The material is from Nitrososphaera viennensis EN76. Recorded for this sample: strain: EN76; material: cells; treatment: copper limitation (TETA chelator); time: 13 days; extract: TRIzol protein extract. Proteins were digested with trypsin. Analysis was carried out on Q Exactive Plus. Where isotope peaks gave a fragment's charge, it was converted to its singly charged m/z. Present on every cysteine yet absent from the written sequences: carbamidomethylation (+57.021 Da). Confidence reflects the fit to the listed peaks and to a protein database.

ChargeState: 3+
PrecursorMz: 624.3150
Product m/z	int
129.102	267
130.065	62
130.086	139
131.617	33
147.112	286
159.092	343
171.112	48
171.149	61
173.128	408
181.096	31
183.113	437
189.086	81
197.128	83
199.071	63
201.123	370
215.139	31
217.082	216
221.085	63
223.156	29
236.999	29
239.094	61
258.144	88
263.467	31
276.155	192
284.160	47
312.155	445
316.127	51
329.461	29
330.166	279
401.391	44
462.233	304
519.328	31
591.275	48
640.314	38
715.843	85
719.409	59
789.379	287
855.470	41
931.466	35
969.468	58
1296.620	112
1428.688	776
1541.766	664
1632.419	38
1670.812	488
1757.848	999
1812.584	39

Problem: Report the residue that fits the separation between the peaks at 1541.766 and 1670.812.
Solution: The difference is 129.046, which corresponds to glutamate (E), residue mass 129.043.

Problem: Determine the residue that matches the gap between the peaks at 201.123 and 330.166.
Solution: A residue mass of 129.043, that of glutamate (E), matches the observed gap of 129.043.

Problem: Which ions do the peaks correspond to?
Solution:
129.102 → y1-H2O
130.086 → y1-NH3
147.112 → y1
159.092 → immonium W
171.112 → int LG
173.128 → a2
183.113 → b2-H2O
189.086 → int SE-CO
199.071 → int SE-H2O
201.123 → b2
217.082 → int SE
258.144 → y2-H2O
276.155 → y2
312.155 → b3-H2O
316.127 → int EW
330.166 → b3
462.233 → y3
591.275 → y4
789.379 → y6
1296.620 → y11-H2O
1428.688 → y13
1541.766 → y14
1670.812 → y15
1757.848 → y16

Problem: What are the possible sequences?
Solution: {"ISELGGRAPSNPTEWEK": "secure, 99%"}

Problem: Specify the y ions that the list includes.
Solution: y1, y2, y3, y4, y6, y13, y14, y15 and y16.

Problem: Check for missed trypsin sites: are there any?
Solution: The sequence shows 1: after R7.